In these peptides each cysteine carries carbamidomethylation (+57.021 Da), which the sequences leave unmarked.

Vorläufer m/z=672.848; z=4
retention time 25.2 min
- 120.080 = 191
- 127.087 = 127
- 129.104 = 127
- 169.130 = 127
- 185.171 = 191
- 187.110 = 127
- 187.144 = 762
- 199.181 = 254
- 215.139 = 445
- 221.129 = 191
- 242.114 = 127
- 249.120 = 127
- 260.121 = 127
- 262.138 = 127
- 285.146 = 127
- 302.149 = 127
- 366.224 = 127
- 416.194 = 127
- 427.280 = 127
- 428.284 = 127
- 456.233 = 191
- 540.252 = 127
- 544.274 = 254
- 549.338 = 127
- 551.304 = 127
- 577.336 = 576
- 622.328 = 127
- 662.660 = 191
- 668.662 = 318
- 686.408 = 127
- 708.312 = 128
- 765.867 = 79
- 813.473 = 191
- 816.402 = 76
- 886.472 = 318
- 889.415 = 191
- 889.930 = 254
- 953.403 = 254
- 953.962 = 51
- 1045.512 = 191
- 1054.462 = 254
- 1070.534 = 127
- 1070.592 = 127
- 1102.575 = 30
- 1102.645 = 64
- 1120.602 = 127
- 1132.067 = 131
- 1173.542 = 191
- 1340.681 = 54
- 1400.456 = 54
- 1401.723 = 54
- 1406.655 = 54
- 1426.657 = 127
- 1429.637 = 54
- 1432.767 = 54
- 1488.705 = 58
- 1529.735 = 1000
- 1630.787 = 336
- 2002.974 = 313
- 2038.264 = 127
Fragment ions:
mz,ion
577.336,y5
813.473,y7
1529.735,y13
1630.787,y14
544.274,y14^3+
889.415,y15^2+
2002.974,y18
215.139,b2
686.408,b7
129.104,y1-H2O
187.144,a2
242.114,int(TSA-H2O)
260.121,int(TSA)
120.080,F immonium
Sequences that fit:
1. TIVLTSAPGAFTPTCTEQHVPGYLK | very likely
Modified residues: only the fixed ones | Molecular formula: C121H190N30O37S | Bonds covered: 7 of 24 | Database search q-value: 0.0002 | Neutral mass: 2687.363 Da | Residues whose order the peaks leave open: T1-I2, V3-A7, P8-A10, P13-Q18, H19-V20, P21-K25

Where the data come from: The sample: organism: Schwanniomyces etchellsii; strain: CECT 11406; material: yeast cells. The protease here was trypsin. Measured on TripleTOF 6600+.